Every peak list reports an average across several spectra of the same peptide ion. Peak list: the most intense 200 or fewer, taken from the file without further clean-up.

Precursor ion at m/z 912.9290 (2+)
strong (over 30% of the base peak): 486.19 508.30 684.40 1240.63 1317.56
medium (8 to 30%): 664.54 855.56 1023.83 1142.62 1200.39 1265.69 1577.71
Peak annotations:
508.30,y4
664.54,y6
1240.63,y11
486.19,b4
684.40,b6
1317.56,b12
1577.71,b14
1200.39,b11-H2O
Suggested sequence: C[+39.9949]QVDVVC[+57.0215]ESTGVFLTK
P(correct): 90%
PTMs: cyclised carbamidomethylation on C1 and carbamidomethylation on C7 | Explained intensity: 80% | Order not fixed by the main ion series: C1-D4, C7-T10, G11-V12, F13-L14, T15-K16

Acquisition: The origin of the sample is Plasmodium falciparum. Fragment ions were generated by CID. Fragments were measured at unit resolution, so match them within 0.5 m/z.